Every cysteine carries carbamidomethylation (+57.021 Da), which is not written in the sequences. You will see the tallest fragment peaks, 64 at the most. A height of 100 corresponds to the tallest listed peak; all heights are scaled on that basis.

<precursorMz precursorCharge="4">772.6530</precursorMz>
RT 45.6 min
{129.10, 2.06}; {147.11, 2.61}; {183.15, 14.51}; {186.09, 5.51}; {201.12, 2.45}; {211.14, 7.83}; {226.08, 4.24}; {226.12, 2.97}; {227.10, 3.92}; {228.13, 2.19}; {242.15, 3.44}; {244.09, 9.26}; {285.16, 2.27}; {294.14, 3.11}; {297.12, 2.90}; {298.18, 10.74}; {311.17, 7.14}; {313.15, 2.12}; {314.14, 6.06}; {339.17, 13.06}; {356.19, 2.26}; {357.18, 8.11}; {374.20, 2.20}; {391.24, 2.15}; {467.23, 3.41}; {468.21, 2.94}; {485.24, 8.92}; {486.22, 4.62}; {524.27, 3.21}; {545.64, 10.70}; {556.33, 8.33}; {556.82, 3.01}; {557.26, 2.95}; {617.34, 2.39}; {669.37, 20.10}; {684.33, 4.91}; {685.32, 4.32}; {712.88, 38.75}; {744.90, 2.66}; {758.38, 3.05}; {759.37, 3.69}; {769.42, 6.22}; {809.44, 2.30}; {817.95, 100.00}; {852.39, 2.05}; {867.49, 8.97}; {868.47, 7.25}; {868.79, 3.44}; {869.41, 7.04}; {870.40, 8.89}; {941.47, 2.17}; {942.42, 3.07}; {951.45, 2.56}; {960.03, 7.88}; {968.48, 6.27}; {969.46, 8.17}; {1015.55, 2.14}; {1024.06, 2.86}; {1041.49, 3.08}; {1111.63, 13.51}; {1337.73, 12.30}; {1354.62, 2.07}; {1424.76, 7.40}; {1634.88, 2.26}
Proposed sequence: ENLQPQ(+0.98)SSGVQGQVPISPEPLQRPEMLK
Confidence in the match: 0.80
Other contenders: ENLQ(+0.98)PQSSGVQGQVPISPEPLQRPEMLK, 0.10
Source protein: CUE domain-containing protein 2 (CUEDC2, Q9H467); Position in protein: 94-121; Protein's organism: Homo sapiens
Fragment annotation, taking the likeliest candidate: 147.11 (y1); 391.24 (y3); 617.34 (y5); 1111.63 (y9); 1337.73 (y11); 669.37 (y11++); 1424.76 (y12); 712.88 (y12++); 769.42 (y13++); 1634.88 (y14); 817.95 (y14++); 545.64 (y14+++); 867.49 (y15++); 960.03 (y17++); 1024.06 (y18++); 244.09 (b2); 357.18 (b3); 485.24 (b4); 942.42 (b9); 1041.49 (b10); 1354.62 (b13); 129.10 (y1-H2O); 809.44 (y14-NH3++); 1015.55 (y18-NH3++); 226.08 (b2-H2O); 339.17 (b3-H2O); 467.23 (b4-H2O); 468.21 (b4-NH3); 183.15 (internal PI-CO); 186.09 (internal QG); 201.12 (internal IS); 211.14 (internal PI); 226.12 (internal QP); 227.10 (internal PQ(+0.98)); 228.13 (internal NL); 242.15 (internal LQ); 285.16 (internal GVQ); 298.18 (internal PIS); 314.14 (internal QGQ); 356.19 (internal NLQ); 524.27 (internal PISPE); 557.26 (internal PQ(+0.98)SSGV)

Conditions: The material is from Homo sapiens. Peptides were generated by digestion with trypsin. Note that fragmentation was by HCD.